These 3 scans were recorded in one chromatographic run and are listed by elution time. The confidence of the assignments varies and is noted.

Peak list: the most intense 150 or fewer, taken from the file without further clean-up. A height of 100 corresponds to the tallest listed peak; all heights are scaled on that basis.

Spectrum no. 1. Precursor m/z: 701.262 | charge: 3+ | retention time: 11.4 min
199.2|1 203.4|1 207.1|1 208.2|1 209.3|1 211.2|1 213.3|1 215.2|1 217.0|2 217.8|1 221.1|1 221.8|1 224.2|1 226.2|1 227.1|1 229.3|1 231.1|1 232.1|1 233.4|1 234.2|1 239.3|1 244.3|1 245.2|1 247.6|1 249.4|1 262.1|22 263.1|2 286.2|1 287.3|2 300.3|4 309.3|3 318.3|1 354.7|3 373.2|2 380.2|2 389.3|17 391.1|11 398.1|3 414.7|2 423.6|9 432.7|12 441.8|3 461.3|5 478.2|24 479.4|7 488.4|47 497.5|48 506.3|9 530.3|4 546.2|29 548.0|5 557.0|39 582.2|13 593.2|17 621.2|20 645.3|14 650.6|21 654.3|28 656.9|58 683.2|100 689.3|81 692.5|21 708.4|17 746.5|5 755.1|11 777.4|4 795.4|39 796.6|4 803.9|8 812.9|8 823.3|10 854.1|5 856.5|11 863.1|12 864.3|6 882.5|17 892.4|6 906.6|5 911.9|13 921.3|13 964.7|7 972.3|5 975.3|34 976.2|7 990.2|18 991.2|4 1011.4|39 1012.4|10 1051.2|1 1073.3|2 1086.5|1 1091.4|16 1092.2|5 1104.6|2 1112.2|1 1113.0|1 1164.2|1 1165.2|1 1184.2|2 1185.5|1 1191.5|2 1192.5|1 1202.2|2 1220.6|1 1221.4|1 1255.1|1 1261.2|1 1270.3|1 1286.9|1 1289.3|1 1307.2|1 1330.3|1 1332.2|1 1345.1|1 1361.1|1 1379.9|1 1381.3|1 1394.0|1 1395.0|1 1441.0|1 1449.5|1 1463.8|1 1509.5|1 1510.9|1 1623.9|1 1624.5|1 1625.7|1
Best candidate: [TMT6plex]-GSSC[Carbamidomethyl]SSSETS[Phospho]DDDSESR
Match probability: 95%
Not ruled out: none
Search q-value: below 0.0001; Precursor neutral mass: 2100.764 Da; Order not shown by the fragments: G1-S3, S16-R17
Labelled peaks:
262.1: y2
391.1: y3
478.2: y4
593.2: y5
823.3: y7
990.2: y8
1091.4: y9
546.2: y9^2
654.3: y11^2
461.3: b3
621.2: b4
795.4: b6
882.5: b7
441.8: b7^2
1011.4: b8
506.3: b8^2
557.0: b9^2
755.1: b12^2
856.5: b14^2
921.3: b15^2
373.2: y3-H2O
892.4: y8-H3PO4
972.3: y8-H2O
645.3: y11-H2O^2
692.5: y13-H3PO4^2
777.4: b6-H2O
864.3: b7-H2O
548.0: b9-H2O^2
746.5: b12-H2O^2
803.9: b13-H2O^2
911.9: b15-H2O^2
497.5: b8-H2O^2 or y9-H3PO4^2
708.4: b5 or y6
479.4: y4 M+1
991.2: y8 M+1
1012.4: b8 M+1
1092.2: y9 M+1

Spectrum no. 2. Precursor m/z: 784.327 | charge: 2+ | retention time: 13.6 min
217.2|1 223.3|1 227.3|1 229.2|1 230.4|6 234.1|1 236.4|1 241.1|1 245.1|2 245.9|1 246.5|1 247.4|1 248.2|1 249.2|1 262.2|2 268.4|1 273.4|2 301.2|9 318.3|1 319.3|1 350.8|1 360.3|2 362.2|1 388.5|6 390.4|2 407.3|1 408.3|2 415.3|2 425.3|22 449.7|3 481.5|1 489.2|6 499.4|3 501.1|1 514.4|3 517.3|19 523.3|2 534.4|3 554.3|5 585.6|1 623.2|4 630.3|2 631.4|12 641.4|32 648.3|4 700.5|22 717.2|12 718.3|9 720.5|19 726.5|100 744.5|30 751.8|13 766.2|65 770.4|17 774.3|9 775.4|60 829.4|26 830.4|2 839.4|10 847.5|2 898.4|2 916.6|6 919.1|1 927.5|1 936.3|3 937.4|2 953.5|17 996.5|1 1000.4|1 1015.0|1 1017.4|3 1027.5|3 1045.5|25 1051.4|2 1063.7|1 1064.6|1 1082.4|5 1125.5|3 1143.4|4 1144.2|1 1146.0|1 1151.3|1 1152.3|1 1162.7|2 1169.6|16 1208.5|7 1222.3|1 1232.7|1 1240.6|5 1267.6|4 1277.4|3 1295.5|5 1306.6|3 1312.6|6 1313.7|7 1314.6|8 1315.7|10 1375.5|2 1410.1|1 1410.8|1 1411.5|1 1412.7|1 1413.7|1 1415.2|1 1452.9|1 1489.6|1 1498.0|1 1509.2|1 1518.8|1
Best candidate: [TMT6plex]-ASENS[Phospho]ESEYSR
Match probability: 75%
Not ruled out: [TMT6plex]-ASENSES[Phospho]EYSR (confidence 25%)
Precursor neutral mass: 1566.639 Da
Labelled peaks for the leading candidate:
262.2: y2
425.3: y3
554.3: y4
641.4: y5
770.4: y6
1267.6: y10
301.2: b1
388.5: b2
517.3: b3
631.4: b4
1143.4: b8
1306.6: b9
408.3: y3-NH3
839.4: y7-H3PO4
953.5: y8-H3PO4
1082.4: y9-H3PO4
1169.6: y10-H3PO4
499.4: b3-H2O
700.5: b5-H3PO4
829.4: b6-H3PO4
916.6: b7-H3PO4
1045.5: b8-H3PO4
1125.5: b8-H2O
1208.5: b9-H3PO4
1295.5: b10-H3PO4
360.3: a2
489.2: a3
775.4: p-H2O^2
830.4: b6-H3PO4 M+1
1144.2: b8 M+1

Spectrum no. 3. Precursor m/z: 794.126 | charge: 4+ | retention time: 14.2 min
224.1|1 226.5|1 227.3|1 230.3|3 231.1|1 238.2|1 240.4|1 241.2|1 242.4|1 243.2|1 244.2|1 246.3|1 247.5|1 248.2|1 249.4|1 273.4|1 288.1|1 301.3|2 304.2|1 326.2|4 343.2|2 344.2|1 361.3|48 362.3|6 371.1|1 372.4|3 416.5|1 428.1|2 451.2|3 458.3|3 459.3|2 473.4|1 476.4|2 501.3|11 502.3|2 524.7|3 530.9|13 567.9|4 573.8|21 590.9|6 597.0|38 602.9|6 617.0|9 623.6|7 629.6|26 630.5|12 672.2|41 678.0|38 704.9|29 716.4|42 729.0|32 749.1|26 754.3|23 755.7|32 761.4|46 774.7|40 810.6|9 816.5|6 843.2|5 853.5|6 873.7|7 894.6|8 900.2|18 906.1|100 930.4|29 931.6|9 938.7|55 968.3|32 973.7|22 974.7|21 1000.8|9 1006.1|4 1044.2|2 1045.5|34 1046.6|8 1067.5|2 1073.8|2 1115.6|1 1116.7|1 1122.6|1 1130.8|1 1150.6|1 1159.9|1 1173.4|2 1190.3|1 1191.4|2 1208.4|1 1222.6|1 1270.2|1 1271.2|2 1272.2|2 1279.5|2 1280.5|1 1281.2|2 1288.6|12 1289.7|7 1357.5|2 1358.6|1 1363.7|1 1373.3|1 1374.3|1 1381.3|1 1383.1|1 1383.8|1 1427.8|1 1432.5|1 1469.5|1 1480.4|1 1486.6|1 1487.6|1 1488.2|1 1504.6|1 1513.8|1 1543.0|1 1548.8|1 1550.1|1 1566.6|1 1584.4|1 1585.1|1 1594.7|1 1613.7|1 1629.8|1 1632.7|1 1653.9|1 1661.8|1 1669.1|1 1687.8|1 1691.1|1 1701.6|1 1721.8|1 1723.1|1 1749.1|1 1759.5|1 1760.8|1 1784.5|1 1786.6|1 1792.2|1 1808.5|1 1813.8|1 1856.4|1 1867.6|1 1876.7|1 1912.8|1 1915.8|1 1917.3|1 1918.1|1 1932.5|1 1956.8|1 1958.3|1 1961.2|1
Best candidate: [TMT6plex]-AAEEQGDDQDS[Phospho]EK[TMT6plex]SK[TMT6plex]PAGSDGER
Match probability: 35%
Not ruled out: [TMT6plex]-AAEEQGDDQDSEK[TMT6plex]S[Phospho]K[TMT6plex]PAGSDGER (confidence 35%); [TMT6plex]-AAEEQGDDQDSEK[TMT6plex]SK[TMT6plex]PAGS[Phospho]DGER (confidence 30%)
Precursor neutral mass: 3172.475 Da
Labelled peaks for the leading candidate:
361.3: y3
476.4: y4
617.0: y10^2
530.9: y11^3
629.6: y13^3
749.1: y16^3
301.3: b1
372.4: b2
501.3: b3
930.4: b7
1045.5: b8
1173.4: b9
1288.6: b10
900.2: b19^3
938.7: b20^3
458.3: y4-H2O
597.0: y13-H3PO4^3
678.0: y15-H3PO4^3
716.4: y16-H3PO4^3
816.5: y19-H3PO4^3
1357.5: b11-H3PO4
1006.1: b14-H2O^2
906.1: b20-H3PO4^3
968.3: b22-H3PO4^3
1000.8: b22^3 or y14^2
362.3: y3 M+1
502.3: b3 M+1
931.6: b7 M+1
1046.6: b8 M+1
1289.7: b10 M+1
1358.6: b11-H3PO4 M+1

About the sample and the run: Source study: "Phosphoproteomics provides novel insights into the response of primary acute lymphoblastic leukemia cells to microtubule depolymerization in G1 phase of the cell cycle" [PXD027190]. The sample was prepared from Homo sapiens. The sample: strain: ALL-5 primary acute lymphoblastic leukemia cells; material: cells (G1 phase, elutriated); health: acute lymphoblastic leukemia; medium: Iscove's Modified Dulbecco's Medium with supplements; extract: phosphopeptide enriched (TiO2 and Fe-NTA). Proteins were cut into peptides with trypsin. The mass spectrometer used for acquisition was Orbitrap Fusion Lumos. Fragment masses are of low resolution, good to about 0.5 m/z.